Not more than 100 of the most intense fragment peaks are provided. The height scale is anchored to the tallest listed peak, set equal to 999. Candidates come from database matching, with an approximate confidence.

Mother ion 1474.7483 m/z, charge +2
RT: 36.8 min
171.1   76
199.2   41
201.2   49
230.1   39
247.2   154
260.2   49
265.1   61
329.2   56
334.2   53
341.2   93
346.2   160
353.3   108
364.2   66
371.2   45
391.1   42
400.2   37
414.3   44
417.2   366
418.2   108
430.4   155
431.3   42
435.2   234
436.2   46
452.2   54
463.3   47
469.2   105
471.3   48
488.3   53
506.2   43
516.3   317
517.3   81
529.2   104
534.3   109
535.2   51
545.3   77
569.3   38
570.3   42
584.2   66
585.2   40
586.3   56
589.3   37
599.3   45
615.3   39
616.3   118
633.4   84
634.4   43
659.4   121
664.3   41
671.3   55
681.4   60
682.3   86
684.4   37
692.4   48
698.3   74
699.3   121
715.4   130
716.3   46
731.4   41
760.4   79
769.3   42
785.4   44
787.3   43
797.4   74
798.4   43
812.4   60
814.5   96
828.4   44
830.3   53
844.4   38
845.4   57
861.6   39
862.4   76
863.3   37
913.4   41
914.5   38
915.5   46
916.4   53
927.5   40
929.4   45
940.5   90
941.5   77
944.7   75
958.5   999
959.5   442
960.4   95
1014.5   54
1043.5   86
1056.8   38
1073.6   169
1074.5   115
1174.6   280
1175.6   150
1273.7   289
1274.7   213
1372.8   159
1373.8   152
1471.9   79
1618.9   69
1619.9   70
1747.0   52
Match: AVYTVVNDPDQQFVVVTDPTTNDGILK, 99%
Modified residues: none
Chemical formula: C131H206N32O45
Calculated monoisotopic mass: 2947.4815 Da
Error: +0.2 ppm
Backbone bonds with an ion: 20 of 26
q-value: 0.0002
Source protein: Cadherin-1 (Cdh1, P09803)
Taxon: Mus musculus
Residues the ladder does not order: A1-V2, N7-D8, P9-D10, G24-I25, L26-K27
Annotation:
- b2, 171.1
- y2, 260.2
- b3, 334.2
- b4-18, 417.2
- b4-18+i, 418.2
- y4, 430.4
- y4+i, 431.3
- b4, 435.2
- b4+i, 436.2
- a5, 506.2
- b5-18, 516.3
- b5-18+i, 517.3
- b5, 534.3
- b5+i, 535.2
- y5, 545.3
- b6-18, 615.3
- b6, 633.4
- b6+i, 634.4
- y6, 659.4
- y7, 760.4
- b8-17, 845.4
- y8, 861.6
- b8, 862.4
- b8+i, 863.3
- y9-18, 940.5
- y9, 958.5
- y10, 1073.6
- b10, 1074.5
- y11, 1174.6
- y11+i, 1175.6
- y12, 1273.7
- y12+i, 1274.7
- y13, 1372.8
- y13+i, 1373.8
- y14, 1471.9
- y15, 1618.9
- y15+i, 1619.9

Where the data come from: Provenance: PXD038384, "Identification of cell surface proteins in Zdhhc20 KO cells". Species: Mus musculus. Conditions of this sample: material: pancreatic cancer cells; genotype: wild type (parental); extract: cell surface biotinylation enrichment. Digestion protease: trypsin. Peptides were fragmented with HCD and the spectra were recorded on Orbitrap Fusion Lumos. Low-resolution MS/MS; allow 0.5 m/z on fragment masses.